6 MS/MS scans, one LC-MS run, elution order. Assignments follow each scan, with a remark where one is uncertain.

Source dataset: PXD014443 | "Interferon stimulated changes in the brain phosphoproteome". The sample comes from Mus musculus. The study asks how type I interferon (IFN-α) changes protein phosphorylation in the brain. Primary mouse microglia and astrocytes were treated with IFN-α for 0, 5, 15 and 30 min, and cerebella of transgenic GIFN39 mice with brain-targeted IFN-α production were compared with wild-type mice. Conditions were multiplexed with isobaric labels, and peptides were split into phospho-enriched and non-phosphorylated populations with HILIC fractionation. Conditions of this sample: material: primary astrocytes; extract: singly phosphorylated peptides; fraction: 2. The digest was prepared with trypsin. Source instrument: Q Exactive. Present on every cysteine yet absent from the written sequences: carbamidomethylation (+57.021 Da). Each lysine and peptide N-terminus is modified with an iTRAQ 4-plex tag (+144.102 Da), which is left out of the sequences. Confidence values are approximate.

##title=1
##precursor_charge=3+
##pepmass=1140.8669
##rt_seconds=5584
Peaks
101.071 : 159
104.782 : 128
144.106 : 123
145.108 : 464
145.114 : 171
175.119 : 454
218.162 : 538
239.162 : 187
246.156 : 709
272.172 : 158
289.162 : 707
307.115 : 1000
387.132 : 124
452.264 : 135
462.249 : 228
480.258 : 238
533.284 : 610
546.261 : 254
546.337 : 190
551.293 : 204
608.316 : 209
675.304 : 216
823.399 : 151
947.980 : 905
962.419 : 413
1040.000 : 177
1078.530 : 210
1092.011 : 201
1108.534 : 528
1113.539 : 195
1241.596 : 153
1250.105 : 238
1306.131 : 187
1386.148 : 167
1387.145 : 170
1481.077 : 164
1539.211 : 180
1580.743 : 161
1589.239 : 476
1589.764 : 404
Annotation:
| m/z | ion |
|---|---|
| 175.119 | y1 +R |
| 289.162 | y3 +GG |
| 546.261 | y5 +QE |
| 675.304 | y6 +E |
| 962.419 | y9 +GTE |
| 947.980 | y14^2 |
| 246.156 | b1 +T |
| 480.258 | b3 +FS |
| 551.293 | b4 +A |
| 608.316 | b5 +G |
| 823.399 | b7 +SQ |
| 1040.000 | y16-H3PO4^2 |
| 1113.539 | y17-H3PO4^2 |
| 1250.105 | y20-H3PO4^2 |
| 1386.148 | y23-H3PO4^2 |
| 462.249 | b3-H2O |
| 533.284 | b4-H2O |
| 1078.530 | b10-H2O |
| 218.162 | a1 |
| 452.264 | a3 |
| 101.071 | imm Q |
| 145.108 | cleaved tag |
Leading candidate: TFSAGSQSSVFS[Phospho]DKMKQEGTEEQEGGR selected as M+1
Assignment confidence: toss-up
Other possibilities: TFSAGSQS[Phospho]SVFSDKMKQEGTEEQEGGR selected as M+1 - long shot; TFSAGSQSS[Phospho]VFSDKMKQEGTEEQEGGR selected as M+1 - long shot
From protein: Tyrosine-protein phosphatase non-receptor type 21 (Ptpn21, Q62136)

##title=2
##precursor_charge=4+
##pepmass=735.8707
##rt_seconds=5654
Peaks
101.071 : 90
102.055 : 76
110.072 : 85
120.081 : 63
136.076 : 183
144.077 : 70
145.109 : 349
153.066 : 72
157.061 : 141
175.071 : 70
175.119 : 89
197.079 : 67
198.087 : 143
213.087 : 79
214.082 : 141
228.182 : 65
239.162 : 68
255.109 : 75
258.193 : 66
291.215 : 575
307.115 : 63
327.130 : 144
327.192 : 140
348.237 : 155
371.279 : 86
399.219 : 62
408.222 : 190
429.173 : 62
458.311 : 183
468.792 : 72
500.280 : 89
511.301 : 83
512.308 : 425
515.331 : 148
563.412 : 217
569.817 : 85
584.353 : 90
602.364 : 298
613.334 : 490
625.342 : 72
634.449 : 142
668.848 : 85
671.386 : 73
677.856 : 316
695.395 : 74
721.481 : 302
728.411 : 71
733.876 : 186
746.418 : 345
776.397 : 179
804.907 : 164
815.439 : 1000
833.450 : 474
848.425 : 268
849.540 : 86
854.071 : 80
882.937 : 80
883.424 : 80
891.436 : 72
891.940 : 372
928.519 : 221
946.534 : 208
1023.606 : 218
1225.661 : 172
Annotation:
| m/z | ion |
|---|---|
| 291.215 | y1 +K |
| 563.412 | y2 +K |
| 634.449 | y3 +A |
| 721.481 | y4 +S |
| 849.540 | y5 +Q |
| 468.792 | y6^2 +S |
| 1023.606 | y7 +S |
| 512.308 | y7^2 |
| 569.817 | y8^2 +D |
| 1225.661 | y9 +S |
| 613.334 | y9^2 |
| 677.856 | y10^2 +E |
| 258.193 | b1 +I |
| 371.279 | b2 +I |
| 458.311 | b3 +S |
| 515.331 | b4 +G |
| 602.364 | b5 +S |
| 746.418 | b7 +SG |
| 833.450 | b8 +S |
| 946.534 | b9 +L |
| 668.848 | y10-H2O^2 |
| 776.397 | y12-H3PO4^2 |
| 804.907 | y13-H3PO4^2 |
| 848.425 | y14-H3PO4^2 |
| 891.940 | y15-H3PO4^2 |
| 584.353 | b5-H2O |
| 671.386 | b6-H2O |
| 728.411 | b7-H2O |
| 815.439 | b8-H2O |
| 928.519 | b9-H2O |
| 157.061 | internal SS-H2O |
| 175.071 | internal SS |
| 101.071 | imm Q |
| 102.055 | imm E |
| 145.109 | cleaved tag |
Leading candidate: IISGSSGSLLSSGS[Phospho]QESDSSQSAKK selected as M+1
Assignment confidence: very likely
Elemental formula: C109[13C]9H204N32[15N]3O49P
Calculated mass: 2938.4498 Da
Matched intensity: 74%
From protein: FERM domain-containing protein 4A (Frmd4a, Q8BIE6)

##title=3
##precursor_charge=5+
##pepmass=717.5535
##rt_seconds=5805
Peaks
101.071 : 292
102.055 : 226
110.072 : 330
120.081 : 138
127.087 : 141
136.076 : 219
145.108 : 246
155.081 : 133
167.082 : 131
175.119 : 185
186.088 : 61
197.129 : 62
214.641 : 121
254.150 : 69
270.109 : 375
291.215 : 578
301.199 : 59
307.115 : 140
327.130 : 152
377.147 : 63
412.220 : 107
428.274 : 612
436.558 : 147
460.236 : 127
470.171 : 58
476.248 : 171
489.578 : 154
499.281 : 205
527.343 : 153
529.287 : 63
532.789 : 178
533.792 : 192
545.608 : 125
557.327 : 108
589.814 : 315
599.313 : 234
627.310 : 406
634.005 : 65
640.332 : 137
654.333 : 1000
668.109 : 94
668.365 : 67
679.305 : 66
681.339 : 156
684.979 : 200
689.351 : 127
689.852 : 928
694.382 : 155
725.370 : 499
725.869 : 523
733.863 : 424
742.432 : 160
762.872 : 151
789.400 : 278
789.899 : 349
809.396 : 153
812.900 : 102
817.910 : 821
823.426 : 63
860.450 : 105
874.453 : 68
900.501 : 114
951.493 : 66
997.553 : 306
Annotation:
| m/z | ion |
|---|---|
| 291.215 | y1 +K |
| 428.274 | y2 +H |
| 214.641 | y2^2 |
| 527.343 | y3 +V |
| 742.432 | y5 +SQ |
| 900.501 | y7 +SA |
| 997.553 | y8 +P |
| 499.281 | y8^2 |
| 557.327 | b3 +RQQ |
| 694.382 | b4 +H |
| 823.426 | b5 +E |
| 412.220 | b5^2 |
| 951.493 | b6 +Q |
| 476.248 | b6^2 |
| 532.789 | b7^2 +L |
| 589.814 | b8^2 +N |
| 654.333 | b9^2 +E |
| 436.558 | b9^3 |
| 689.852 | b10^2 +A |
| 460.236 | b10^3 |
| 725.370 | b11^2 +A |
| 789.400 | b12^2 +Q |
| 817.910 | b13^2 +G |
| 545.608 | b13^3 |
| 874.453 | b14^2 +I |
| 533.792 | y9-H3PO4^2 |
| 599.313 | y10-H3PO4^2 |
| 733.863 | y13-H3PO4^2 |
| 812.900 | y15-H3PO4^2 |
| 681.339 | b10-NH3^2 |
| 809.396 | b13-NH3^2 |
| 127.087 | internal GP-CO |
| 155.081 | internal GP |
| 186.088 | internal QG |
| 270.109 | internal PGD |
| 327.130 | internal GPGD |
| 101.071 | imm Q |
| 102.055 | imm E |
| 110.072 | imm H |
| 145.108 | cleaved tag |
| 725.869 | b11^2 M+1 |
| 789.899 | b12^2 M+1 |
Leading candidate: RQQHEQLNEAAQGILTGPGDMS[Phospho]PSASQVHK selected as M+1
Assignment confidence: near certain
Elemental formula: C141[13C]6H241N46[15N]2O52PS
Calculated mass: 3581.7290 Da
Matched intensity: 81%
From protein: Microtubule-actin cross-linking factor 1, isoforms 1/2/3/4 (Macf1, Q9QXZ0)

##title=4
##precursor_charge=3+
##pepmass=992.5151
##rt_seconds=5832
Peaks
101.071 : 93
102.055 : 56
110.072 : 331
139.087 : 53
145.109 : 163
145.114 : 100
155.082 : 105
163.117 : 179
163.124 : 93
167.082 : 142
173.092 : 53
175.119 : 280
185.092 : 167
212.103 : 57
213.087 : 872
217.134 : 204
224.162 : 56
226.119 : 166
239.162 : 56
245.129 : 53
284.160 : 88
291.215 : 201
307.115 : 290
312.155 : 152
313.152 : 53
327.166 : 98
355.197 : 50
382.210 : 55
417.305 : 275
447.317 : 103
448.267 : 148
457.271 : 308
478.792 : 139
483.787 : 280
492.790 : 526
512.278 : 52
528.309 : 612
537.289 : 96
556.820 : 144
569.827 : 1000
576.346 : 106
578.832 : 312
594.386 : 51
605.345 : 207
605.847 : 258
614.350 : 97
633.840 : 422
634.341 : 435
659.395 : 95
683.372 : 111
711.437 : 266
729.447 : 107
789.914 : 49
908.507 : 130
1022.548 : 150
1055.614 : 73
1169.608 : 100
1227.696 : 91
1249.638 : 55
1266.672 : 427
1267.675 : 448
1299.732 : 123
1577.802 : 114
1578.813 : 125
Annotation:
| m/z | ion |
|---|---|
| 175.119 | y1 +R |
| 447.317 | y2 +K |
| 224.162 | y2^2 |
| 594.386 | y3 +F |
| 417.305 | b1 +K |
| 729.447 | b4 +PNT |
| 457.271 | b6^2 +PS |
| 492.790 | b7^2 +A |
| 1055.614 | b8 +A |
| 528.309 | b8^2 |
| 578.832 | b9^2 +T |
| 1227.696 | b10 +A |
| 614.350 | b10^2 |
| 908.507 | y7-H3PO4 |
| 1022.548 | y8-H3PO4 |
| 1266.672 | y10-H3PO4 |
| 633.840 | y10-H3PO4^2 |
| 683.372 | y11-H3PO4^2 |
| 711.437 | b4-H2O |
| 448.267 | b6-H2O^2 |
| 483.787 | b7-H2O^2 |
| 569.827 | b9-H2O^2 |
| 605.345 | b10-H2O^2 |
| 155.082 | internal AT-H2O |
| 167.082 | internal PS-H2O |
| 173.092 | internal AT |
| 185.092 | internal PS |
| 212.103 | internal PN |
| 213.087 | internal PD |
| 217.134 | internal PF-CO |
| 245.129 | internal PF |
| 312.155 | internal PDV |
| 313.152 | internal PNT |
| 327.166 | internal PSAA |
| 145.109 | cleaved tag |
| 605.847 | b10-H2O^2 M+1 |
| 634.341 | y10-H3PO4^2 M+1 |
| 1267.675 | y10-H3PO4 M+1 |
Leading candidate: KPNTPSAATAAPDVPFNSTGS[Phospho]FKR selected as M+2
Assignment confidence: toss-up
Other possibilities: KPNTPSAATAAPDVPFNS[Phospho]TGSFKR selected as M+2 - long shot; KPNTPSAATAAPDVPFNST[Phospho]GSFKR selected as M+2 - long shot
From protein: Stonin-2 (Ston2, Q8BZ60)

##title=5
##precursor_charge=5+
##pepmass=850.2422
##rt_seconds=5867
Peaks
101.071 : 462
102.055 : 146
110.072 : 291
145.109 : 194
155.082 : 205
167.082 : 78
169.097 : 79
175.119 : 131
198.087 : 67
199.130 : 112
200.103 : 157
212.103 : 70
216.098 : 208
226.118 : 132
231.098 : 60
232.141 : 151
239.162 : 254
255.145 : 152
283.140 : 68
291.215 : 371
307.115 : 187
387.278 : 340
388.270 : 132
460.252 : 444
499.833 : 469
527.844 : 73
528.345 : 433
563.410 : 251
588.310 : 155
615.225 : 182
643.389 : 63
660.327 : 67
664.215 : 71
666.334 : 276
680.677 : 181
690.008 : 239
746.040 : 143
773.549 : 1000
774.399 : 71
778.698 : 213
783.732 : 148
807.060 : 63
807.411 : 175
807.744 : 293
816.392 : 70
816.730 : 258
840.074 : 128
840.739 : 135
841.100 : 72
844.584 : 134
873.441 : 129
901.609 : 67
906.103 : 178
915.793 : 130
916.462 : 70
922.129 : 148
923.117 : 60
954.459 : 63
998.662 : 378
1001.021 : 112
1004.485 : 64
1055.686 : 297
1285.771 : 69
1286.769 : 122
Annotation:
| m/z | ion |
|---|---|
| 291.215 | y1 +K |
| 563.410 | y2 +K |
| 773.549 | y4 +PI |
| 387.278 | y4^2 |
| 844.584 | y5 +A |
| 901.609 | y6 +G |
| 998.662 | y7 +P |
| 499.833 | y7^2 |
| 1055.686 | y8 +G |
| 528.345 | y8^2 |
| 1285.771 | y10 +TE |
| 643.389 | y10^2 |
| 232.141 | b1 +S |
| 460.252 | b3 +LD |
| 588.310 | b5 +GA |
| 778.698 | b22^3 |
| 816.392 | b23^3 +I |
| 840.074 | b24^3 +A |
| 954.459 | b27^3 +QSQ |
| 155.082 | internal GP |
| 169.097 | internal AP |
| 198.087 | internal QS-H2O |
| 200.103 | internal AQ |
| 212.103 | internal GPG |
| 216.098 | internal QS |
| 226.118 | internal PGA |
| 231.098 | internal TE |
| 283.140 | internal GPGA |
| 101.071 | imm Q |
| 102.055 | imm E |
| 145.109 | cleaved tag |
| 816.730 | b23^3 M+1 |
| 1286.769 | y10 M+1 |
Leading candidate: SLDGAAAAESTDRS[Phospho]PRPTSAPAIAQSQVTEGPGAPIKK selected as M+2
Assignment confidence: long shot
Other possibilities: SLDGAAAAES[Phospho]TDRSPRPTSAPAIAQSQVTEGPGAPIKK selected as M+2 - long shot; SLDGAAAAESTDRSPRPTS[Phospho]APAIAQSQVTEGPGAPIKK selected as M+2 - long shot; SLDGAAAAESTDRSPRPTSAPAIAQS[Phospho]QVTEGPGAPIKK selected as M+2 - long shot

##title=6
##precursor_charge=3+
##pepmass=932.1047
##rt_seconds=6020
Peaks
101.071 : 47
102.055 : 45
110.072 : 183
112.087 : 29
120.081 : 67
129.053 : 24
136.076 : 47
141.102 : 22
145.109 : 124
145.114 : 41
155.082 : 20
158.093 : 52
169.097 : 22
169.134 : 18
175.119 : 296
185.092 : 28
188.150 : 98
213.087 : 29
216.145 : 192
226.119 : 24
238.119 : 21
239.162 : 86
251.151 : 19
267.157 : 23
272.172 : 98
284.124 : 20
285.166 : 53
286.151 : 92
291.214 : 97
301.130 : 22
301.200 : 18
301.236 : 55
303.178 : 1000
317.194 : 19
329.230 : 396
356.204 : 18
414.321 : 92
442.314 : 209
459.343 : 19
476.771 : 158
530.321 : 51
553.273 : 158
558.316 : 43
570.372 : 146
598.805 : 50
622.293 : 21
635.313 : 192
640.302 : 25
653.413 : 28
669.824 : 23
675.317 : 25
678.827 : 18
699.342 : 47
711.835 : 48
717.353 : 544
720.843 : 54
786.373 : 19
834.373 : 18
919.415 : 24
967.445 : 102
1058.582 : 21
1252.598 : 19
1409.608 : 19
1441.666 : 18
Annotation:
| m/z | ion |
|---|---|
| 175.119 | y1 +R |
| 303.178 | y2 +Q |
| 717.353 | y6 |
| 919.415 | y8 +SD |
| 635.313 | y11^2 +PPR |
| 216.145 | b1 +A |
| 329.230 | b2 +L |
| 442.314 | b3 +I |
| 570.372 | b4 +Q |
| 1058.582 | b8 |
| 158.093 | y1-NH3 |
| 285.166 | y2-H2O |
| 286.151 | y2-NH3 |
| 699.342 | y6-H2O |
| 1252.598 | y11-NH3 |
| 669.824 | y12-H3PO4^2 |
| 653.413 | b5-H2O |
| 188.150 | a1 |
| 301.236 | a2 |
| 414.321 | a3 |
| 185.092 | internal SP |
| 213.087 | internal PD |
| 553.273 | internal PPRSD |
| 101.071 | imm Q |
| 112.087 | imm R-NH3 |
| 145.109 | cleaved tag |
Leading candidate: ALIQTCLNSPDS[Phospho]PPRSDPTTDQR selected as M+1
Assignment confidence: likely
Other possibilities: ALIQTCLNS[Phospho]PDSPPRSDPTTDQR selected as M+1 - long shot
From protein: Serum response factor (Srf, Q9JM73)